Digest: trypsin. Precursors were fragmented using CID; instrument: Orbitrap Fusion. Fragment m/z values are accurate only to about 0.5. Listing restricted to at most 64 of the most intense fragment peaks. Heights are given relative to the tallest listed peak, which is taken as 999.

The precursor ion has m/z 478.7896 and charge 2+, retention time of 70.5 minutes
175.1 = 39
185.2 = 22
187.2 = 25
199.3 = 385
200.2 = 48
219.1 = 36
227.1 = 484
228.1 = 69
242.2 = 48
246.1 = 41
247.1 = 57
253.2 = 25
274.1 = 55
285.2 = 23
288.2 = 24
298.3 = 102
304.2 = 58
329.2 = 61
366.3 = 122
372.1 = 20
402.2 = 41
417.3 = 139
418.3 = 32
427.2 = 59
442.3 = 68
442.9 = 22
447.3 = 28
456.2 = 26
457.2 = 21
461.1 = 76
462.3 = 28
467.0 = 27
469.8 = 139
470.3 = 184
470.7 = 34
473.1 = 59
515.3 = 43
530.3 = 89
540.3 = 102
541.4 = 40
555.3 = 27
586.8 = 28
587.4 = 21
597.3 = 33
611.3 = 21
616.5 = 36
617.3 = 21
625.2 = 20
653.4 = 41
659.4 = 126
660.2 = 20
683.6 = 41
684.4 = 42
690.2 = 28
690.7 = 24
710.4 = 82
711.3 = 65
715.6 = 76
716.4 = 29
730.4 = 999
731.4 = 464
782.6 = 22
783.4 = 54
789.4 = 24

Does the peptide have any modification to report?
No modification to report.

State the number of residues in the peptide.
8 residues in total.

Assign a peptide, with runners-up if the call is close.
LIAEIIER
Match confidence: 0.99

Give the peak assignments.
175.1	y1
304.2	y2
417.3	y3
530.3	y4
659.4	y5
730.4	y6
227.1	b2
298.3	b3
427.2	b4
540.3	b5
653.4	b6
782.6	b7
199.3	a2
469.8	precursor-H2O(2+)
418.3	y3+i
541.4	b5+i
731.4	y6+i

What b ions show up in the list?
b2, b3, b4, b5, b6 and b7.

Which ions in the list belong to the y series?
y1, y2, y3, y4, y5 and y6.

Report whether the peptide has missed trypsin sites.
No site was missed.

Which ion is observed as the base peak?
The ion y6 accounts for m/z 730.4: the last 6 residues (AEIIER), charge 1+.